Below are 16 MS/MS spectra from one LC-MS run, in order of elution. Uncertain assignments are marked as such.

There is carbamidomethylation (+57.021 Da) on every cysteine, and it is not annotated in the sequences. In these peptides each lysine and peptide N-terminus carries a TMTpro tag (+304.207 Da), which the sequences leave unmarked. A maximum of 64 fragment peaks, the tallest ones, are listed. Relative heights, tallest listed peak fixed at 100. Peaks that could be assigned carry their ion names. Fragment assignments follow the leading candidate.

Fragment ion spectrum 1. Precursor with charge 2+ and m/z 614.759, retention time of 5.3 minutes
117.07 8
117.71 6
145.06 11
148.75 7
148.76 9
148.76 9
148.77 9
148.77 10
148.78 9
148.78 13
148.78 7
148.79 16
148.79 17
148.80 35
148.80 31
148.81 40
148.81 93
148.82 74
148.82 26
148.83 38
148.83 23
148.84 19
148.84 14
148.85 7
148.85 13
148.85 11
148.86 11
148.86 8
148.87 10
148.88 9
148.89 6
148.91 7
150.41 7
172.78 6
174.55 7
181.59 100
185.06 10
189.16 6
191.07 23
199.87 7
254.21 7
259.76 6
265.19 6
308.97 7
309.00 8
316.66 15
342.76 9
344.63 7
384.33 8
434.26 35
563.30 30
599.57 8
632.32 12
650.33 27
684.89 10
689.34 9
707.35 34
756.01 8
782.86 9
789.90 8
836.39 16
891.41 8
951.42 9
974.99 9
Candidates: no confident match

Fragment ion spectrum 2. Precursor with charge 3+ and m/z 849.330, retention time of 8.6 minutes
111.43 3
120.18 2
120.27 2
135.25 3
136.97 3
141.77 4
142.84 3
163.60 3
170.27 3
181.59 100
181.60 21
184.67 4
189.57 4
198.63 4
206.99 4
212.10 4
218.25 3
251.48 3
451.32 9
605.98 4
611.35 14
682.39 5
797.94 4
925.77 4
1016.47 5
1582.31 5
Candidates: no reliable match

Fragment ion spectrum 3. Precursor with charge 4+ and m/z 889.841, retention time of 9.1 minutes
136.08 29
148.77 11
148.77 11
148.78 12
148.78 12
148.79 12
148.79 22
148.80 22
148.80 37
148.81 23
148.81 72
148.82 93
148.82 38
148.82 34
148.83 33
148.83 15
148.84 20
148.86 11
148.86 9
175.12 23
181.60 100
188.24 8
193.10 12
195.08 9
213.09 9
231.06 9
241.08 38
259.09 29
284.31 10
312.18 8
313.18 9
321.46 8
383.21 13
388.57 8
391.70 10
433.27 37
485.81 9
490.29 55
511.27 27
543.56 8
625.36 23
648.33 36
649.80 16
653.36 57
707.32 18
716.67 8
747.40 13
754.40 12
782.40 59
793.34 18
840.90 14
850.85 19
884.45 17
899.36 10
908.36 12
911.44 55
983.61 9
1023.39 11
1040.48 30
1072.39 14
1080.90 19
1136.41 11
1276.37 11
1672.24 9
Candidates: unknown

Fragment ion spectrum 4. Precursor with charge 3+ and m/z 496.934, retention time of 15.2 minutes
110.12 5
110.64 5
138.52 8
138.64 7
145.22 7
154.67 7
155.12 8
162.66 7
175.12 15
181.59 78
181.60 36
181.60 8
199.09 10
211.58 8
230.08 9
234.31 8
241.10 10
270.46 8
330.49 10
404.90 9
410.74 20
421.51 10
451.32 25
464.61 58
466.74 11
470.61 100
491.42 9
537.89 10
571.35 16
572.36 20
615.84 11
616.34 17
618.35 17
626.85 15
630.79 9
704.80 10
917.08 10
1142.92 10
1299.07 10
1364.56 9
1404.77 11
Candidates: unknown

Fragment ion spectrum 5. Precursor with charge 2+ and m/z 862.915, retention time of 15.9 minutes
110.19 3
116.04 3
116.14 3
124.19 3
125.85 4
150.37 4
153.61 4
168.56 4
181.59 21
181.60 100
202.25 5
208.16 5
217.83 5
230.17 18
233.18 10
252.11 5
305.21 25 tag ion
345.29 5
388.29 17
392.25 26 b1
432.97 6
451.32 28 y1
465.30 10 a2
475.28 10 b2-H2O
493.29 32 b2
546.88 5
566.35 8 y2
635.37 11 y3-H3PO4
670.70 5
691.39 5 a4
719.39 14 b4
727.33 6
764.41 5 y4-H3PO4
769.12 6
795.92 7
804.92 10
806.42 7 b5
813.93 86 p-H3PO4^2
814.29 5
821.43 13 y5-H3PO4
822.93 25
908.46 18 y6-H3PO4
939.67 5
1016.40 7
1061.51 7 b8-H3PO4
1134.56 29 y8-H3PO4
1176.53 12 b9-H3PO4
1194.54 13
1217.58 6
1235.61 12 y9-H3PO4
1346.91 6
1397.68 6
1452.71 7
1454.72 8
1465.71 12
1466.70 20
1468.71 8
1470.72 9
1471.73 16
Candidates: {"STPESGES[Phospho]DK": "99%"}
Formula: C56[13C]14H116N13[15N]4O30P
Protein: OTU domain-containing protein 7B (Otud7b, B2RUR8)

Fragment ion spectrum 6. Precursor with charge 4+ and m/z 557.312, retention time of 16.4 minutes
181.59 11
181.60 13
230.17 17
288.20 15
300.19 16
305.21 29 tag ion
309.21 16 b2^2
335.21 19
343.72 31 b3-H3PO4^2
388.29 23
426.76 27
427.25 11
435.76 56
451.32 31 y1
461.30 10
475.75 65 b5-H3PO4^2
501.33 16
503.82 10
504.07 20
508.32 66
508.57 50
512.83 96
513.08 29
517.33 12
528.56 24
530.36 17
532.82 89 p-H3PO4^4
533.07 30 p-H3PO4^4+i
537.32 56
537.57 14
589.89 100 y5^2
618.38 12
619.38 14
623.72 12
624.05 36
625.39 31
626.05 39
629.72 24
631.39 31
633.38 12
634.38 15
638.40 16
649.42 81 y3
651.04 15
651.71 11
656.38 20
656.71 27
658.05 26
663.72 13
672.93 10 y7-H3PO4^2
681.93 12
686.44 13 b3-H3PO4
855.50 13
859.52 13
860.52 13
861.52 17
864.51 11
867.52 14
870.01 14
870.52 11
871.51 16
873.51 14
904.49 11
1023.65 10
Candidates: {"RRS[Phospho]PS[Phospho]PKPTK": "60%"}

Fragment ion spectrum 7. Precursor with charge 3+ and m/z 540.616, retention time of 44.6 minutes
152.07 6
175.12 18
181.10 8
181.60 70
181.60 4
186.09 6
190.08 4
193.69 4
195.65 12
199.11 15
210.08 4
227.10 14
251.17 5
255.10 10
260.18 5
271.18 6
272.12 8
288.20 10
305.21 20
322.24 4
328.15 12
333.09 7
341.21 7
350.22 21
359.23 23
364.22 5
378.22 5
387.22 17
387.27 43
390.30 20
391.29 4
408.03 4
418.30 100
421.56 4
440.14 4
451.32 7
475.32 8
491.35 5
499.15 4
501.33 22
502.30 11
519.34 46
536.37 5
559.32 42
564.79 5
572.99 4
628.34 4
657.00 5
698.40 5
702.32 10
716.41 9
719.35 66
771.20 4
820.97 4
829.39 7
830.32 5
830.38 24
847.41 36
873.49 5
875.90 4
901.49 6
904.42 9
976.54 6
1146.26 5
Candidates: unassigned

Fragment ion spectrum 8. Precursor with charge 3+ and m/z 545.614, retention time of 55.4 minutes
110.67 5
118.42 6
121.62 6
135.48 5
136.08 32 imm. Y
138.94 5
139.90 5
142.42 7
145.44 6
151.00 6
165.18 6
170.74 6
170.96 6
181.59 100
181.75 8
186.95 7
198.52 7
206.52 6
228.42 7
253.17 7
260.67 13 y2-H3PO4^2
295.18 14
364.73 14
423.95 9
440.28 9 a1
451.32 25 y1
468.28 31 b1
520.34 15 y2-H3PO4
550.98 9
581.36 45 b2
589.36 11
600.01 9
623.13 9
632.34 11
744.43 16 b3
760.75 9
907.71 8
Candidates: {"YLYADSS[Phospho]K": "50%"}

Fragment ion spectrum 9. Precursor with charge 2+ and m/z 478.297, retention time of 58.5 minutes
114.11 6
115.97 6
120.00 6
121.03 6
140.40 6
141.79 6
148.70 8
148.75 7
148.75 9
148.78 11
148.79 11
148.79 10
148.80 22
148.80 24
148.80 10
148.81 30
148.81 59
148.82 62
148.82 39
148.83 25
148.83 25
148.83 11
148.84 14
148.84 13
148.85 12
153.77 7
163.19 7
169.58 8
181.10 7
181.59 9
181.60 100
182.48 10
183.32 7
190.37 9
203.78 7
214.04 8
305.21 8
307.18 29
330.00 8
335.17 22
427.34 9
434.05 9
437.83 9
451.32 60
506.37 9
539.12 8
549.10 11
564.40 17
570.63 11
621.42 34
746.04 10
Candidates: no peptide assigned

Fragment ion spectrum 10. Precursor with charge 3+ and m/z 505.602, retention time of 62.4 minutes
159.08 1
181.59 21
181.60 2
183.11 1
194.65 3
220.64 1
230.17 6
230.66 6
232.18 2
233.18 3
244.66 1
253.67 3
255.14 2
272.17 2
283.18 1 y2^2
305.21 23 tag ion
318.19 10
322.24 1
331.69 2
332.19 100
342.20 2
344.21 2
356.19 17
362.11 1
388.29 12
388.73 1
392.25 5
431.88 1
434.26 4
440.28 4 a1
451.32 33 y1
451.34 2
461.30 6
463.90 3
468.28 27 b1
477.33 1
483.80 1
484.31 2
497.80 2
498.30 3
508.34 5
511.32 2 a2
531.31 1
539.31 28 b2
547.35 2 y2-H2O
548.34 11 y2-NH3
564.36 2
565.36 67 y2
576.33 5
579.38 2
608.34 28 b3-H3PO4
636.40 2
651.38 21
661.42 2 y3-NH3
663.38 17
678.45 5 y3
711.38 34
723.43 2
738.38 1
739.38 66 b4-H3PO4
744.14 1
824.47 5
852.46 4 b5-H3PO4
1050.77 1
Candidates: {"YAS[Phospho]MINK": "90%"}
Formula: C52[13C]14H110N11[15N]4O20PS
Protein: NADH dehydrogenase [ubiquinone] 1 alpha subcomplex subunit 3 (Ndufa3, Q9CQ91)

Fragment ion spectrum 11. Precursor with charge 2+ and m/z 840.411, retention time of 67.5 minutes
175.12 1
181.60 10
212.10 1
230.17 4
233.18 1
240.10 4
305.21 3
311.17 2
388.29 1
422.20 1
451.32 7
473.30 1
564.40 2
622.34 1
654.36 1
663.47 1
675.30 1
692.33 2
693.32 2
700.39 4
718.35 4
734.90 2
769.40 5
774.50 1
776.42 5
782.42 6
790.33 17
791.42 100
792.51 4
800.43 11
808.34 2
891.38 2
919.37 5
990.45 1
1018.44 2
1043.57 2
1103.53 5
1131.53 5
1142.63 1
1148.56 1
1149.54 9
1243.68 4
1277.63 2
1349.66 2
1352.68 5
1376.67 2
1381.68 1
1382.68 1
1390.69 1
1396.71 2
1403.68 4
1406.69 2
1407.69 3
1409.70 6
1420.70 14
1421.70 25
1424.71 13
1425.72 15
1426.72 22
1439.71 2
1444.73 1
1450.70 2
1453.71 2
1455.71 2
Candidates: not identified

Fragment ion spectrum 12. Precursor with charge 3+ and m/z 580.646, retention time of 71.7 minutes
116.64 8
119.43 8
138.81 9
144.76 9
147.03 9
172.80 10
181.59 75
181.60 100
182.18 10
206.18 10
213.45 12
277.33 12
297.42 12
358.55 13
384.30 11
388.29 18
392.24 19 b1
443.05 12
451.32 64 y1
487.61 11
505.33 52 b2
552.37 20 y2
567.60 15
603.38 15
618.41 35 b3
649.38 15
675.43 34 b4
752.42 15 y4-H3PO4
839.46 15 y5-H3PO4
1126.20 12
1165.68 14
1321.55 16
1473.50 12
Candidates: {"SLLGQSMS[Phospho]TK": "80%", "SLLGQS[Phospho]MSTK": "15%"}
Too few site-determining ions to place the modification firmly.
Protein: Trafficking protein particle complex subunit 9 (Trappc9, Q3U0M1)

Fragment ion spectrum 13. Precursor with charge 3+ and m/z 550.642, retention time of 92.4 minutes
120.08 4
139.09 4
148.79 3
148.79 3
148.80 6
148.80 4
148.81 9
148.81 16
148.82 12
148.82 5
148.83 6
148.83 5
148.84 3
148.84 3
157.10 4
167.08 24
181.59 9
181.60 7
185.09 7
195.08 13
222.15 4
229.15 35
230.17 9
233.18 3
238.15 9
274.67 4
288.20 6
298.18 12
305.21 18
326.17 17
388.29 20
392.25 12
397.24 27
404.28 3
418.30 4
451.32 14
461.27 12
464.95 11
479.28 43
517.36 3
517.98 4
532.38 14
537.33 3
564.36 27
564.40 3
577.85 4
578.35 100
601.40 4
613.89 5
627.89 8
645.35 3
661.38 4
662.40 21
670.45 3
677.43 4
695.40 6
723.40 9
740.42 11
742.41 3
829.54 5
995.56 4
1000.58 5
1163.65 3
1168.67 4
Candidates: not identified

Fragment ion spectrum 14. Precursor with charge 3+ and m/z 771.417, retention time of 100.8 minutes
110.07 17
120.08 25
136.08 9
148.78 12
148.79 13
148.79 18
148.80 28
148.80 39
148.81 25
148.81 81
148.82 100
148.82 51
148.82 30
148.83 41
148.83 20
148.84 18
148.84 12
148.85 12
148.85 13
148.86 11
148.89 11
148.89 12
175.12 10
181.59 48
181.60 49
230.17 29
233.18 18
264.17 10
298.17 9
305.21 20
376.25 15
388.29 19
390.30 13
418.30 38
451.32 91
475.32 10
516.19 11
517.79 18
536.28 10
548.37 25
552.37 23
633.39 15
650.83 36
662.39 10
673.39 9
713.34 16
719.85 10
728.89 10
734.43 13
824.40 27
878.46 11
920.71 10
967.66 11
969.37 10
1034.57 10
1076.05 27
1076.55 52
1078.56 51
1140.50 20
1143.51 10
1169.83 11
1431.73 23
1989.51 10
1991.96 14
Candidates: no confident match

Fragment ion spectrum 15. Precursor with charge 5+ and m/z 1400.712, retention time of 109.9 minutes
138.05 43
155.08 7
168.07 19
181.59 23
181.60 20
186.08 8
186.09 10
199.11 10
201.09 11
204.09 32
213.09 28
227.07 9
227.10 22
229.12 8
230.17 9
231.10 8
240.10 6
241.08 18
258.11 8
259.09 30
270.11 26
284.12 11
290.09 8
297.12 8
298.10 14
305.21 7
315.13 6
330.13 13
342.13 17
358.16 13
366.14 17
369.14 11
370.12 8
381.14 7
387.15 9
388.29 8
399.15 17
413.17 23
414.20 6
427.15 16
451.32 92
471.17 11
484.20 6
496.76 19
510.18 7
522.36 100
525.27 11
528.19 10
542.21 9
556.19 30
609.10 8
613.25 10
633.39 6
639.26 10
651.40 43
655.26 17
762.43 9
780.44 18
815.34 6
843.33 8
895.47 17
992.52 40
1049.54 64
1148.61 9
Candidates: no peptide assigned

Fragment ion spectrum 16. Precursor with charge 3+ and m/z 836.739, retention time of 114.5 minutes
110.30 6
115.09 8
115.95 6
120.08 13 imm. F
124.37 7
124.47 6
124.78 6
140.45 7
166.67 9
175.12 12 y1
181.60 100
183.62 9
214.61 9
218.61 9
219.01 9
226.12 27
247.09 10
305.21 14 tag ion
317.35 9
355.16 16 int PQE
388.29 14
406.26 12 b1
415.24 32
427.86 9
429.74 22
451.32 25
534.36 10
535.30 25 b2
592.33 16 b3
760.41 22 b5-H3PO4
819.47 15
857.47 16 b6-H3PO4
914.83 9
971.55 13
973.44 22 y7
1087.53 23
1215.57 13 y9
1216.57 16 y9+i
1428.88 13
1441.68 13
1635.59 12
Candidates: {"TEGVS[Phospho]PIPQEIFEYLMDR": "90%"}
Formula: C103[13C]7H172N23[15N]2O37PS
Protein: Peregrin (Brpf1, B2RRD7)

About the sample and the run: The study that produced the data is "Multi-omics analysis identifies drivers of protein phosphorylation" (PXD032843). The sample originates from Mus musculus. Experimental condition: strain: Collaborative Cross strains (mixed in multiplex); material: heart; treatment: fasted 6 hours; extract: Fe-NTA phosphopeptide enrichment; multiplexed samples: male and female mice of 58 Collaborative Cross strains plus pooled reference. The peptides result from digestion with trypsin. Fragmentation = HCD.